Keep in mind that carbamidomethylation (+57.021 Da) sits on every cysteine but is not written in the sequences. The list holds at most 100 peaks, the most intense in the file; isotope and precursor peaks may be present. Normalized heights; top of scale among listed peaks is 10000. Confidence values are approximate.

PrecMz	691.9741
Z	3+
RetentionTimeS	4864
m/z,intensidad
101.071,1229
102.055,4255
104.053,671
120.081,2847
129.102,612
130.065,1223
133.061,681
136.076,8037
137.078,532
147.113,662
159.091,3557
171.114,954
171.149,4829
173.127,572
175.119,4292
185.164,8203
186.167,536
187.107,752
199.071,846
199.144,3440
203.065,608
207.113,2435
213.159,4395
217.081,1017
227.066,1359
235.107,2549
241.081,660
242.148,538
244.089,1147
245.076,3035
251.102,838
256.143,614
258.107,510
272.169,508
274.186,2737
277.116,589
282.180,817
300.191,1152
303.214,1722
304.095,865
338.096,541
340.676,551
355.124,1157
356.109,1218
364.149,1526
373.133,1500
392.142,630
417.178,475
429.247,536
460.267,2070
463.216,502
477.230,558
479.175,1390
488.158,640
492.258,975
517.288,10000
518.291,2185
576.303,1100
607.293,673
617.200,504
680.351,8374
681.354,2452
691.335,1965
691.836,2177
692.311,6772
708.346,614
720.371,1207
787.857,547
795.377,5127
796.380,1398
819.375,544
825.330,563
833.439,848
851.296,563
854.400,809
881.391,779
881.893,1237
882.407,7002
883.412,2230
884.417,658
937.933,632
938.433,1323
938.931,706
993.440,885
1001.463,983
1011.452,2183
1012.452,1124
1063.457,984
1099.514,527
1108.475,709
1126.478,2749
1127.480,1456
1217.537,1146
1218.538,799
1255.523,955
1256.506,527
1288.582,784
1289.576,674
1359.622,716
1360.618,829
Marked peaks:
175.119 → y1
274.186 → y2
460.267 → y3
517.288 → y4
680.351 → y5
340.676 → y5²⁺
795.377 → y6
882.407 → y7
1011.452 → y8
1126.478 → y9
1255.523 → y10
213.159 → b2
300.191 → b3
576.303 → b5
1063.457 → b9
993.440 → y8-H2O
1108.475 → y9-H2O
282.180 → b3-H2O
429.247 → b4-H2O
185.164 → a2
187.107 → internal VS
199.071 → internal ES-H2O
203.065 → internal SD
207.113 → internal SF-CO
217.081 → internal ES
227.066 → internal ED-H2O
235.107 → internal SF
245.076 → internal ED
258.107 → internal QE
277.116 → internal FE
355.124 → internal EDQ-H2O
364.149 → internal SFE
373.133 → internal EDQ
392.142 → internal FED
463.216 → internal VSFE
479.175 → internal SFED
101.071 → Imm-Q
102.055 → Imm-E
120.081 → Imm-F
136.076 → Imm-Y
159.091 → Imm-W
137.078 → Imm-Y M+1
186.167 → a2 M+1
518.291 → y4 M+1
681.354 → y5 M+1
796.380 → y6 M+1
883.412 → y7 M+1
884.417 → y7 M+2
1012.452 → y8 M+1
1127.480 → y9 M+1
Best candidate: IVSFEDQEDESDYGWVR 0.99
Molecular formula: C91H128N22O34 | Precursor mass error: +2.0 ppm | Explained intensity: 68% | Cleavages seen: 13 of 16 | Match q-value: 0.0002 | Neutral mass: 2072.900 Da

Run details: Sample from Marchantia polymorpha. Sample conditions: run type: fraction series; material: thallus with rhizoids; pooled conditions: Tak-1, Tak-2, Mpfer-1, Mpmri-1; extract: strong cation exchange fractionation; fraction: SCX fraction 6. Protease for the digest: trypsin. MS2 spectra: HCD, acquired on Q Exactive Plus.